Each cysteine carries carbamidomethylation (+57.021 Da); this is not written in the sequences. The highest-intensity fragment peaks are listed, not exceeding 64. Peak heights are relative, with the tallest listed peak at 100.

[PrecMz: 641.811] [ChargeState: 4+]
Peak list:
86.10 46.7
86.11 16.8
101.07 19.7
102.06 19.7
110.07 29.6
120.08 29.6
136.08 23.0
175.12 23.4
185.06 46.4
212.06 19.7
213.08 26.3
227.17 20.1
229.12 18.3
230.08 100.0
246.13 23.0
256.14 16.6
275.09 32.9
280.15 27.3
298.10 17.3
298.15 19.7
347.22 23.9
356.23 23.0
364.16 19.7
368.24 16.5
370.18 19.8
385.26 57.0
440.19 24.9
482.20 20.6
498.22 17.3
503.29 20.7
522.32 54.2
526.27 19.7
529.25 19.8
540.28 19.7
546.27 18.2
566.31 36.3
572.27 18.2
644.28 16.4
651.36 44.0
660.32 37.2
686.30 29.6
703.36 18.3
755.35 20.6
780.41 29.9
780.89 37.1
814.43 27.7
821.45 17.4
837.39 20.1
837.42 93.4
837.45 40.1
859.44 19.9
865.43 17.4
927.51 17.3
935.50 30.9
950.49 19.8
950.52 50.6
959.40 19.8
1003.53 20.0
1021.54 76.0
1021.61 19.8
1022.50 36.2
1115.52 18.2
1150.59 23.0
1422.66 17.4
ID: DNINCLFQHCIQALGEEHPIR (confidence 90%)
Monoisotopic mass: 2563.2060 Da
Intensity explained: 42%
Bonds covered: 9 of 20
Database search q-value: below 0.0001
Taxon: Homo sapiens
Stretches of unproven order: D1-N2, I3-Q12, P19-I20
Peak annotations:
175.12: y1
385.26: y3
522.32: y4
651.36: y5
780.41: y6
837.42: y7
950.49: y8
1021.54: y9
230.08: b2
1003.53: y9-H2O
566.31: y10-H2O 2+
703.36: y12-NH3 2+
212.06: b2-H2O
440.19: b4-NH3
364.16: int(EHP)
526.27: int(LFQH)
86.10: Imm-L/I
110.07: Imm-H
120.08: Imm-F

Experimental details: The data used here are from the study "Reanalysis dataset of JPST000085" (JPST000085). Taxon: Homo sapiens. Deep single-shot proteome profiling of a human induced pluripotent stem cell line using a two-meter monolithic silica C18 capillary column without prefractionation. There are no experimental groups; runs appear to be repeated analyses of three samples. The sample: strain: 585A1 induced pluripotent stem cell line; material: cells. The proteins were cleaved with trypsin. Acquisition was done on TripleTOF 5600.